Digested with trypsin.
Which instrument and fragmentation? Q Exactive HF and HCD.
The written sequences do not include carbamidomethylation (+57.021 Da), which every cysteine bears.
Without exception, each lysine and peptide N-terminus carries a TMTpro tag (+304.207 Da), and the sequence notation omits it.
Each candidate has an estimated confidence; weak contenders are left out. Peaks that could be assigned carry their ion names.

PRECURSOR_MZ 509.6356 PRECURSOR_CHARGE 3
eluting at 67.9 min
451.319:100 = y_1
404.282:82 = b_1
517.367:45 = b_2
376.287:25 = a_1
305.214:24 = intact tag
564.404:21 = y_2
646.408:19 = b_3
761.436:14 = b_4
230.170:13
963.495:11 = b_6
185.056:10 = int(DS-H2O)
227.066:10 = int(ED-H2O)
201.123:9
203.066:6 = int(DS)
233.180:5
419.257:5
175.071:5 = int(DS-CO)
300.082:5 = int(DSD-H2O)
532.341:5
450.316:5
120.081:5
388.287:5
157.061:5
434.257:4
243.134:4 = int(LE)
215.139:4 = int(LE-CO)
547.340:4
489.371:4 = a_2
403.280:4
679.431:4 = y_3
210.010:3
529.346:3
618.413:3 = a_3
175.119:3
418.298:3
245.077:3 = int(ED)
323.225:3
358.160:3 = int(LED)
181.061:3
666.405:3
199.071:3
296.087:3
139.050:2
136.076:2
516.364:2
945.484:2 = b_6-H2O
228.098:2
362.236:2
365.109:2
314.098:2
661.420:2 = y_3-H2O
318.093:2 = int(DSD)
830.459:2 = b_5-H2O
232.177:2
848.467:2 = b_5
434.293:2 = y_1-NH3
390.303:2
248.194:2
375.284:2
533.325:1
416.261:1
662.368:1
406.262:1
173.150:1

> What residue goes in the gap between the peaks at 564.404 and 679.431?
The two peaks differ by 115.027; this matches aspartate (D), residue mass 115.027.

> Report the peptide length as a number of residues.
A total of 8 residues.

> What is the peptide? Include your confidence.
- VLEDSDLK (firm)

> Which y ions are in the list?
y1, y2 and y3.